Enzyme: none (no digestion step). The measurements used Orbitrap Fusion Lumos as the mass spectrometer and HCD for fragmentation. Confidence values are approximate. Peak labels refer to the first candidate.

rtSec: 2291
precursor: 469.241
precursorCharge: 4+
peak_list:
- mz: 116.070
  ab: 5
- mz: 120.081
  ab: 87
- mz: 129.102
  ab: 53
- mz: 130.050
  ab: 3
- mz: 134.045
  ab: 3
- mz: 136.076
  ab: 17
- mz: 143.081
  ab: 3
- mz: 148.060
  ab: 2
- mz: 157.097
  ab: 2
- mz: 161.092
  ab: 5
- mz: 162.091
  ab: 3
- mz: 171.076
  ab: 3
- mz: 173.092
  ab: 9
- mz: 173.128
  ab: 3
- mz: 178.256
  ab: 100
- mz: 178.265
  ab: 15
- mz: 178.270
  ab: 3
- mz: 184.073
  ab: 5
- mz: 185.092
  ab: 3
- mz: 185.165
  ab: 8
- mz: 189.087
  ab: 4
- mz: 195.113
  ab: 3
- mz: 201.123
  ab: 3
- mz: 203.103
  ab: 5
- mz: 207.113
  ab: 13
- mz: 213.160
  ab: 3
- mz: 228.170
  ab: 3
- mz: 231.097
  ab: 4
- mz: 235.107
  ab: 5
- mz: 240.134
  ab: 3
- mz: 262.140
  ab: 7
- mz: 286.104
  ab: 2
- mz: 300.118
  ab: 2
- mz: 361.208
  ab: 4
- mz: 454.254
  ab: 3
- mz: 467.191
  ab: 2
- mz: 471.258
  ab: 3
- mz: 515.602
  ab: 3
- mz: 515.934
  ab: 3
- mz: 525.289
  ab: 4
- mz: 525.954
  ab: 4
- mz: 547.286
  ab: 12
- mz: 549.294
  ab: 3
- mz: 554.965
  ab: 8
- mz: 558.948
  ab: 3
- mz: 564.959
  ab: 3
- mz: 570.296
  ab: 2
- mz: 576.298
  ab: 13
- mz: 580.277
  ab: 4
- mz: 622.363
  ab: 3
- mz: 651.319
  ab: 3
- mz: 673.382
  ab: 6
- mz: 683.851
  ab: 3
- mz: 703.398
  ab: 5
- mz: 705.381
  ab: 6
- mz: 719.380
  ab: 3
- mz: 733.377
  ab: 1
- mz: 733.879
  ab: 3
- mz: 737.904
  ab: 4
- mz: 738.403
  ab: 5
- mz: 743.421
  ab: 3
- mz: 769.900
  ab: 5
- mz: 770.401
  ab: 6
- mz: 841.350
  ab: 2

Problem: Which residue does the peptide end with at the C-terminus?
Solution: Residue: aspartate (D).

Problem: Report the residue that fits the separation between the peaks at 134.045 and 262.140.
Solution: Difference 128.095, in line with lysine (K) (residue mass 128.095).

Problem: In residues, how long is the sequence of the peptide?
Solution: A total of 15 residues.

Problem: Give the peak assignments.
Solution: y1 = 134.05, y2 = 262.14, y3 = 361.21, y6 = 703.40, y11++ = 705.38, y12++ = 769.90, y13+++ = 547.29, y14+++ = 576.30, b2 = 235.11, y4-H2O = 471.26, y11-CH4SO++ = 673.38, y12-CH4SO++ = 737.90, a2 = 207.11, immonium F = 120.08, y12-CH4SO++ isotope = 738.40, y12++ isotope = 770.40

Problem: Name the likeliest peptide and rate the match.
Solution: FSTEFQRM[Oxidation]KTLQVKD
Confidence: very high, 99%

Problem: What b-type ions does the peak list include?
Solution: b2.

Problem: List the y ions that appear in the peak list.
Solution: y1, y2, y3, y6, y11, y12, y13 and y14.